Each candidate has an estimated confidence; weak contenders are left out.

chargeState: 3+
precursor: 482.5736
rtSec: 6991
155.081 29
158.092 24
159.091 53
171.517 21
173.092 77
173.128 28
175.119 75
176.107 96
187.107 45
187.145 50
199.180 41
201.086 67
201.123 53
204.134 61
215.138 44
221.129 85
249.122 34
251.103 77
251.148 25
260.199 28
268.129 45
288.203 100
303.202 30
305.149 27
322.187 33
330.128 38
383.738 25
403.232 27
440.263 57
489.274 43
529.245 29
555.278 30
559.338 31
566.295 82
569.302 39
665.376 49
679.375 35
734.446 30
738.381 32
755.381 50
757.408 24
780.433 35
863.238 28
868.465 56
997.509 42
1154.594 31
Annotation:
204.13: y2
303.20: y3
440.26: y4
569.30: y5
755.38: y6
868.47: y7
997.51: y8
249.12: b2
187.11: y2-17
221.13: a2
330.13: int. AEE
159.09: W immonium
Best hit: FTAEELWEHVGK
Assignment confidence: 99%
Runners-up: none found
Theoretical neutral mass: 1444.6987 Da
Precursor error: +0.2 ppm
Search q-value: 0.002
Protein match: Isoleucine--tRNA ligase (ileS, O66651)
Protein positions: 791-802
Protein's organism: Aquifex aeolicus
Measured neutral mass: 1444.699 Da
Peptide ends: one end was not made by the enzyme

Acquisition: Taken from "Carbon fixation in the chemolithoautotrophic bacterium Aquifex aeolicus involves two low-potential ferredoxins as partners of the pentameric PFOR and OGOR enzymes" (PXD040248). The sample was taken from Aquifex aeolicus. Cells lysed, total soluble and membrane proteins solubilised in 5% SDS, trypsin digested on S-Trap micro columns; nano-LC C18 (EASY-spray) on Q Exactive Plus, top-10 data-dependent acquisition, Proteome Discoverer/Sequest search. The sample: strain: VF5; material: cells; medium: SME mineral medium with thiosulfate under H2/CO2; time: late exponential phase; extract: total protein extract (5% SDS), S-Trap digestion. The proteins were cleaved with trypsin. The method of fragmentation was HCD.